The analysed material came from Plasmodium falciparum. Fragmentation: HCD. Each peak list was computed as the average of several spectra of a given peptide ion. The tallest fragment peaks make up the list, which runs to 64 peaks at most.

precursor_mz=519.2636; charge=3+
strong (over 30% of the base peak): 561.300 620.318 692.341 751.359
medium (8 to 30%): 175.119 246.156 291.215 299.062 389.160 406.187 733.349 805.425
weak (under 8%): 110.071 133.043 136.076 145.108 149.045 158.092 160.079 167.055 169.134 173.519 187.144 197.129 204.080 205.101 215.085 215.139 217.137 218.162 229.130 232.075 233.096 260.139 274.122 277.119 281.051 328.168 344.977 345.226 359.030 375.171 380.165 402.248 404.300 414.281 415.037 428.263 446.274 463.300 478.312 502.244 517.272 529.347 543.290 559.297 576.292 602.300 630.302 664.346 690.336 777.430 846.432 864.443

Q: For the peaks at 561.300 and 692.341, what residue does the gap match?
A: It works out to 131.041, which fits methionine (M) (residue mass 131.040).

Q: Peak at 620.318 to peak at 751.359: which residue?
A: Gap of 131.041 observed, consistent with residue mass 131.040 for methionine (M).

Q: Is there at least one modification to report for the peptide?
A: Yes. The peptide carries the following: an iTRAQ 4-plex tag on the N-terminus and carbamidomethylation on C10.

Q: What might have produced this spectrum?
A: [iTRAQ4plex]-TVTDMLMTIC[Carbamidomethyl]AR, probability 99%

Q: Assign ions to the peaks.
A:
175.119 → y(1)
406.187 → y(3)
260.139 → y(4)^2
620.318 → y(5)
751.359 → y(6)
864.443 → y(7)
246.156 → b(1)
345.226 → b(2)
446.274 → b(3)
561.300 → b(4)
692.341 → b(5)
805.425 → b(6)
158.092 → y(1)-NH3
229.130 → y(2)-NH3
389.160 → y(3)-NH3
502.244 → y(4)-NH3
733.349 → y(6)-H2O
846.432 → y(7)-H2O
428.263 → b(3)-H2O
543.290 → b(4)-H2O
218.162 → a(1)
664.346 → a(5)
777.430 → a(6)
187.144 → int TI-CO
197.129 → int TI-H2O
204.080 → int C[Carbamidomethyl]A-CO
205.101 → int MT-CO
215.085 → int MT-H2O
215.139 → int TI
232.075 → int C[Carbamidomethyl]A
233.096 → int MT
274.122 → int IC[Carbamidomethyl]
375.171 → int TIC[Carbamidomethyl]
133.043 → immonium C(cam)
145.108 → tag ion

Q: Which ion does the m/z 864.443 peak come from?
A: mz=864.443; ion=y(7); description=the last 7 residues (LMTICAR), charge 1+

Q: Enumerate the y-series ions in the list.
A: y1, y3, y4, y5, y6 and y7.

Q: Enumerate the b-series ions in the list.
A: b1, b2, b3, b4, b5 and b6.